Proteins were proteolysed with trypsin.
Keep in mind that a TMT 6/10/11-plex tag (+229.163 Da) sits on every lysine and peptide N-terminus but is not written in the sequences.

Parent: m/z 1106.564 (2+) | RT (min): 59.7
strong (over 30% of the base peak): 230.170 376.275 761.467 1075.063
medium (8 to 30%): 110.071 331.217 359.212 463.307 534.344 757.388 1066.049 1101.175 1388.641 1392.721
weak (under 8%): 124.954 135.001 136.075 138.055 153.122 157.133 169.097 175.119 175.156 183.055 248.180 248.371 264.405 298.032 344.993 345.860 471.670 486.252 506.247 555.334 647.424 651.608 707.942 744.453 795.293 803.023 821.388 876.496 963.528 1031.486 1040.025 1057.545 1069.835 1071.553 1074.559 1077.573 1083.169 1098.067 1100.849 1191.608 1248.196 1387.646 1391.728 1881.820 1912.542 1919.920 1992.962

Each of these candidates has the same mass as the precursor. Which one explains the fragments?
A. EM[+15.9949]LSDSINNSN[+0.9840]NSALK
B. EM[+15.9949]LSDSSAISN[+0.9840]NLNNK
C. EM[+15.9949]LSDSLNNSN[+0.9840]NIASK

C fits best. Number of matched b and y ions: 11 for A, 5 for B and 13 for C.

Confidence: 98%
Marked peaks: y1 at 376.275, y2 at 463.307, y3 at 534.344, y4 at 647.424, y5 at 761.467, y6 at 876.496, y7 at 963.528, y8 at 1077.573, y9 at 1191.608, y11 at 1391.728, b1 at 359.212, b2 at 506.247, b5 at 821.388, b3-CH4SO at 555.334, b5-CH4SO at 757.388, b8-CH4SO at 1071.553, b11-CH4SO at 1387.646, a1 at 331.217, prec-CH4SO 2+ at 1074.559, intact tag at 230.170